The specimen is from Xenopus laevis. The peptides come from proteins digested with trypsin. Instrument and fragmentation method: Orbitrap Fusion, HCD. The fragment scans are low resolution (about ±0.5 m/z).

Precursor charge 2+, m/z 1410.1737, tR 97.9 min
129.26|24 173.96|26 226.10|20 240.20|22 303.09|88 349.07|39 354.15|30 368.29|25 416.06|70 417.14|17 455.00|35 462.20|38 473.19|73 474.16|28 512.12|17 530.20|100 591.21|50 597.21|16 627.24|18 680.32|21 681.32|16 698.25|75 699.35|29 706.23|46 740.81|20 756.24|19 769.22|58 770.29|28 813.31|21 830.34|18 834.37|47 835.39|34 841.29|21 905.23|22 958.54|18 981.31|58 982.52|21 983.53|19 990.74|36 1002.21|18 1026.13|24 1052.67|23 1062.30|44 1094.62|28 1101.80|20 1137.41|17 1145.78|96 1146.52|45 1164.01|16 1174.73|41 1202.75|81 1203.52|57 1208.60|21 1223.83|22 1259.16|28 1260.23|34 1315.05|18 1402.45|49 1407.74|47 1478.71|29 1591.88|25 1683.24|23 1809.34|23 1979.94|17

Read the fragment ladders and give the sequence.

The neutral mass calculated from the precursor m/z 1410.1737 and charge 2+ is 2818.333 Da.

y series read C-terminus first; origin at water plus a proton (19.018):
y? 349.07: +330.05 = an unassigned stretch
y? 462.20: +113.13 = L/I
y? 591.21: +129.01 = E
y? 706.23: +115.02 = D
y? 834.37: +128.14 = K/Q
y? 981.31: +146.94 = F
y? 1094.62: +113.31 = L/I
y? 1407.74: +313.12 = an unassigned stretch
y? 1478.71: +70.97 = A
y? 1591.88: +113.17 = L/I
y? 1979.94: +388.06 = an unassigned stretch
Spacing between the final y ion and MH+: 839.40 = an unassigned stretch

b ladder, starting at 1.007 for a proton, read from the N-terminus:
b? 173.96: +172.95 = an unassigned stretch
b? 303.09: +129.13 = E
b? 416.06: +112.97 = L/I
b? 473.19: +57.13 = G
b? 530.20: +57.01 = G
b? 627.24: +97.04 = P
b? 698.25: +71.01 = A
b? 769.22: +70.97 = A

From b 769.22, y 1979.94 and the neutral mass: 71.19 = A

Reading, N- to C-terminus: [gap 172.95]ELGGPAAA[gap 388.06]LA[gap 313.12]LF(K/Q)DEL[gap 330.05] (unresolved stretches are given as masses). L stands for leucine or isoleucine, which have the same mass.

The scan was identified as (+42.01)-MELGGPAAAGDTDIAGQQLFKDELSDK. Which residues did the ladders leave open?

172.95 = (+42.01)-M (calculated 173.051)
388.06 = GDTD (calculated 388.123)
313.12 = GQQ (calculated 313.139)
330.05 = SDK (calculated 330.154)
Whole peptide: calculated 2818.333 Da, measured 2818.333.

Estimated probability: 99%
Identified fragments: 173.96 -> b1; 303.09 -> b2; 349.07 -> y3; 416.06 -> b3; 417.14 -> b3 isotope; 462.20 -> y4; 473.19 -> b4; 474.16 -> b4 isotope; 512.12 -> b5-H2O; 530.20 -> b5; 591.21 -> y5; 627.24 -> b6; 680.32 -> b7-H2O; 698.25 -> b7; 699.35 -> b7 isotope; 706.23 -> y6; 769.22 -> b8; 770.29 -> b8 isotope; 834.37 -> y7; 981.31 -> y8; 990.74 -> y18 2+; 1026.13 -> y19 2+; 1052.67 -> y20-H2O 2+; 1094.62 -> y9; 1145.78 -> y22 2+; 1202.75 -> y24 2+; 1259.16 -> y25 2+; 1407.74 -> y12; 1478.71 -> y13; 1591.88 -> y14; 1979.94 -> y18